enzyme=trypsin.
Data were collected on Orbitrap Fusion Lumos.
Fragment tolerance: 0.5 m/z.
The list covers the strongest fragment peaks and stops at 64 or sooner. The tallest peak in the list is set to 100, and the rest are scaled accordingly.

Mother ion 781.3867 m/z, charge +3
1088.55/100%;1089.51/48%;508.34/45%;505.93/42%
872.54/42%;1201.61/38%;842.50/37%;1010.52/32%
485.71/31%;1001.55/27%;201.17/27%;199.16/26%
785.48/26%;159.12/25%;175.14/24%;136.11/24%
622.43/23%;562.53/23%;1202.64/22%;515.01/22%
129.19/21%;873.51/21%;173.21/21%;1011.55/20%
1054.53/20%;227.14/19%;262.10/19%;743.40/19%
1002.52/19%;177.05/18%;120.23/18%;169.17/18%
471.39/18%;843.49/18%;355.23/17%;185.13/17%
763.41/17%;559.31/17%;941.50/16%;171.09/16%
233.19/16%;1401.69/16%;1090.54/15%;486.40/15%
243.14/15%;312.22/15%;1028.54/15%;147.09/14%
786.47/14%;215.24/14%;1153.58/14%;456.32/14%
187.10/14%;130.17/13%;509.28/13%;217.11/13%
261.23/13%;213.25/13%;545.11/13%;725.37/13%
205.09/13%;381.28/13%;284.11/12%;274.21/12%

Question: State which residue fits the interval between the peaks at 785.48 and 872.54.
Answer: The spacing of 87.06 matches serine (S), whose residue mass is 87.03.

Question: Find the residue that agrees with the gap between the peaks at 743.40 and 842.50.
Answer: The distance between the peaks is 99.10, which fits the residue mass of valine (V), 99.07.

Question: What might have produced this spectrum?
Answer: TPEQCPSVVSLLSESYNPHVR
ID confidence: high, 98%

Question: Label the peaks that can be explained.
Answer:
- 136.11: Imm-Y
- 171.09: a2
- 175.14: y1
- 199.16: b2
- 274.21: y2
- 456.32: b4
- 505.93: b10-18^2
- 508.34: y4
- 509.28: y4 iso1
- 515.01: b10^2
- 559.31: b5
- 562.53: b11-18^2
- 622.43: y5
- 725.37: b7-18
- 743.40: b7
- 785.48: y6
- 786.47: y6 iso1
- 842.50: b8
- 843.49: b8 iso1
- 872.54: y7
- 873.51: y7 iso1
- 941.50: b9
- 1001.55: y8
- 1002.52: y8 iso1
- 1010.52: b10-18
- 1011.55: b10-18 iso1
- 1028.54: b10
- 1088.55: y9
- 1089.51: y9 iso1
- 1201.61: y10
- 1202.64: y10 iso1
- 1401.69: y12

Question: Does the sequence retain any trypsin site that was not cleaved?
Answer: No, none.

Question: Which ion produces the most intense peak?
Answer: At m/z 1088.55: y9, corresponding to the last 9 residues (SESYNPHVR), charge 1+.

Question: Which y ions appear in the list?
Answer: y1, y2, y4, y5, y6, y7, y8, y9, y10 and y12.